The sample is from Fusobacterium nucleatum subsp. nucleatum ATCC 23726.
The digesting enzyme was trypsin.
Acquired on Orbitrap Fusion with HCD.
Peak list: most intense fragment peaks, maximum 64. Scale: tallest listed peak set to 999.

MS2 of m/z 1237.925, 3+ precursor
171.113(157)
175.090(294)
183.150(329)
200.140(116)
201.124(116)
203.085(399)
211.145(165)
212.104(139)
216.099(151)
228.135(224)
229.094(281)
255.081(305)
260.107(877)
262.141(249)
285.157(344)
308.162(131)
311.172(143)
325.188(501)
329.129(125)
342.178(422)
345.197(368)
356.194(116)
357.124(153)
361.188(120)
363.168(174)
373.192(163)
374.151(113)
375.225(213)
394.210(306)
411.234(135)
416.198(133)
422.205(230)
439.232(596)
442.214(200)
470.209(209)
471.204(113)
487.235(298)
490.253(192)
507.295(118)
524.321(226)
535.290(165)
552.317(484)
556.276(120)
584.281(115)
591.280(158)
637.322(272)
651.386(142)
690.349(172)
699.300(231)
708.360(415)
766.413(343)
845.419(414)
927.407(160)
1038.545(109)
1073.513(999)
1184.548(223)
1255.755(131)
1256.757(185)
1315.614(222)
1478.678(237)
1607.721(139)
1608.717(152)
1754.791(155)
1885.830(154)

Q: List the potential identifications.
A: AMGLNPINNIVDITNFVMFEYNQPMHAFDLDK (confident)

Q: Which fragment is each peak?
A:
171.113  internal-GL
175.090  a2
183.150  internal-PI-CO
200.140  internal-LN-CO
203.085  b2
211.145  internal-PI
212.104  internal-NP
216.099  internal-TN
228.135  internal-LN
229.094  internal-NN
260.107  b3
262.141  y2
285.157  internal-GLN
325.188  internal-LNP
342.178  internal-INN
345.197  a4
361.188  internal-NFV
363.168  internal-TNF
373.192  b4
375.225  y3
416.198  internal-MGLN
439.232  internal-NPIN
470.209  b5-NH3
471.204  internal-NQPM
487.235  b5
490.253  y4
552.317  internal-PINNI
637.322  y5
651.386  internal-PINNIV
690.349  y6-H2O
708.360  y6
845.419  y7
1038.545  b10
1073.513  y9
1184.548  y10-NH3
1315.614  y11
1478.678  y12
1607.721  y13
1608.717  y13 isotope
1754.791  y14
1885.830  y15